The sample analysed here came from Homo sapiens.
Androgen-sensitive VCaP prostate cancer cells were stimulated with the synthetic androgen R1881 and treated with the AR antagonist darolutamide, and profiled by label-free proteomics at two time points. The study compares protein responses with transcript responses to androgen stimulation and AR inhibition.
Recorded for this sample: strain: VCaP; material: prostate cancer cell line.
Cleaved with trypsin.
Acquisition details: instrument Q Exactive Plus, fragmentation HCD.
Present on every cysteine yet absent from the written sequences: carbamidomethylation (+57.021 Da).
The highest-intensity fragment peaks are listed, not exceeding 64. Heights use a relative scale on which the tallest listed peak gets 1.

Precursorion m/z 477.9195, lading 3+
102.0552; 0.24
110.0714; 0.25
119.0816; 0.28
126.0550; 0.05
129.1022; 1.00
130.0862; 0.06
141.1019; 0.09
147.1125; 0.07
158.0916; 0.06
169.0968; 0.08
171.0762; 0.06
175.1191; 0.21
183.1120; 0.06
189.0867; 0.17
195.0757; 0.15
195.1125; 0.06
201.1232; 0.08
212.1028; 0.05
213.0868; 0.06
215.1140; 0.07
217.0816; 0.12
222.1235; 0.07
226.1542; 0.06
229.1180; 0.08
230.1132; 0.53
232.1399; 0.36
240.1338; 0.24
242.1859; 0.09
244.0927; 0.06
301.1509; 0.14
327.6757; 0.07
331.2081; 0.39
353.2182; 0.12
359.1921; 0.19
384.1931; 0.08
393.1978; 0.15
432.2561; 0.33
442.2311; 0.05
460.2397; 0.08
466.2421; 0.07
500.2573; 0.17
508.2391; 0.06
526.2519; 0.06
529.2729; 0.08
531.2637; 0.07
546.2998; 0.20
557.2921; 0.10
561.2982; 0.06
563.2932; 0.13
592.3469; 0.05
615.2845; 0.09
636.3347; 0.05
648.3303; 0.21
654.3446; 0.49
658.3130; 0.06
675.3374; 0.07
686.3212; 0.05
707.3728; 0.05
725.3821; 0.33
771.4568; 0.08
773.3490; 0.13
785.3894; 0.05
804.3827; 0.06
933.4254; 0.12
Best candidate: EKLKEEENTVGR, probability 0.99
Error: +0.1 ppm
Share of listed intensity explained: 29%
Bonds covered: 9 of 11
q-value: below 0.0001
From protein: Fructosamine-3-kinase (FN3K, Q9H479)
Taxon: Homo sapiens
Observed mass: 1430.737 Da
Order taken from the database: E1-L3
Peak identities:
175.1191  y1
232.1399  y2
331.2081  y3
432.2561  y4
546.2998  y5
675.3374  y6
804.3827  y7
933.4254  y8
531.2637  y9^2+
158.0916  y1-NH3
215.1140  y2-NH3
529.2729  y5-NH3
658.3130  y6-NH3
240.1338  b2-H2O
353.2182  b3-H2O
102.0552  a1
Probable co-eluting peptide: TQAPPTPDK/2 at m/z 477.75, with y1 147.1125, b2 230.1132, b3 301.1509, y3 359.1921, y4 460.2397, y5 557.2921, y6 654.3446, y7 725.3821